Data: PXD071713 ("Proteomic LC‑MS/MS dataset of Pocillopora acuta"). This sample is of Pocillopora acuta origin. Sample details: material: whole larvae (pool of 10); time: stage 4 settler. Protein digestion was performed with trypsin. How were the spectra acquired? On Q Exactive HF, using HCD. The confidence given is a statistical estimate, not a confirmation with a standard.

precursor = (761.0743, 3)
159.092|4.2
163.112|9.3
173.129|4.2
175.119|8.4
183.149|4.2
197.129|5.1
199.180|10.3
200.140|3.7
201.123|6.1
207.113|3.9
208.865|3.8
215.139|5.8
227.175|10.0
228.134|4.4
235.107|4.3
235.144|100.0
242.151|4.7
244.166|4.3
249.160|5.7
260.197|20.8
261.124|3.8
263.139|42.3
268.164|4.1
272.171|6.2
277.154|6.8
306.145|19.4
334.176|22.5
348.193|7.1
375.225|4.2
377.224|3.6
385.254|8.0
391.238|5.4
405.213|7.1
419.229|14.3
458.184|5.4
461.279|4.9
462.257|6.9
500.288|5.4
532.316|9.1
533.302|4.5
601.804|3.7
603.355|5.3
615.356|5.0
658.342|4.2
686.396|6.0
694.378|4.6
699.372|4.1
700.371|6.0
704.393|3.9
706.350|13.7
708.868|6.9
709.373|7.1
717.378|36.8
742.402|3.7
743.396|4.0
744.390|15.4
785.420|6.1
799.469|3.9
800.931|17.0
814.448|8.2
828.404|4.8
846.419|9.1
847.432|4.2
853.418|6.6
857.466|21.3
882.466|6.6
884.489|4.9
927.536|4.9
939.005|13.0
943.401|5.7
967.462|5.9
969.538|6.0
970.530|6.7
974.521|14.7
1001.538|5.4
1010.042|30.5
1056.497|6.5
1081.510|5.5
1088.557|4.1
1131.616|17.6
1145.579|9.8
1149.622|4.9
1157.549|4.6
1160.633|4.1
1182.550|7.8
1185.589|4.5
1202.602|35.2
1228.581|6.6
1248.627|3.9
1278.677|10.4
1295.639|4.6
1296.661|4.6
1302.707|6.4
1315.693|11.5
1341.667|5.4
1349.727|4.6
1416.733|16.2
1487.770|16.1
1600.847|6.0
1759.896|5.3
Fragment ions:
| m/z | ion |
|---|---|
| 197.129 | TL-H2O internal |
| 199.180 | LL-CO internal |
| 207.113 | AY-CO internal |
| 215.139 | TL internal |
| 227.175 | LL internal |
| 228.134 | LGG internal |
| 235.107 | AY internal |
| 235.144 | a2 |
| 242.151 | VAA internal |
| 249.160 | YL-CO internal |
| 260.197 | y2 |
| 263.139 | b2 |
| 277.154 | YL internal |
| 306.145 | AAY internal |
| 334.176 | b3 |
| 348.193 | AYL internal |
| 375.225 | y3 |
| 405.213 | b4 |
| 419.229 | AAYL internal |
| 461.279 | AYLL internal |
| 462.257 | y4 |
| 601.804 | y12++ |
| 658.342 | y13++ |
| 699.372 | y7-H2O |
| 708.868 | y14++ |
| 709.373 | y14++ iso1 |
| 717.378 | y7 |
| 744.390 | y15++ |
| 800.931 | y16++ |
| 828.404 | y8-H2O |
| 846.419 | y8 |
| 857.466 | y17++ |
| 939.005 | y18++ |
| 974.521 | y9 |
| 1001.538 | y20-NH3++ |
| 1010.042 | y20++ |
| 1088.557 | y10 |
| 1145.579 | y11 |
| 1202.602 | y12 |
| 1315.693 | y13 |
| 1416.733 | y14 |
| 1487.770 | y15 |
| 1600.847 | y16 |
Plausible peptides:
#1 YVAAYLLATLGGNKEPSASDIK [very strong]
Modified residues: none; Molecular formula: C103H165N25O33; Error: +0.4 ppm; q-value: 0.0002; Residues whose order the peaks leave open: Y1-V2, P16-A18, I21-K22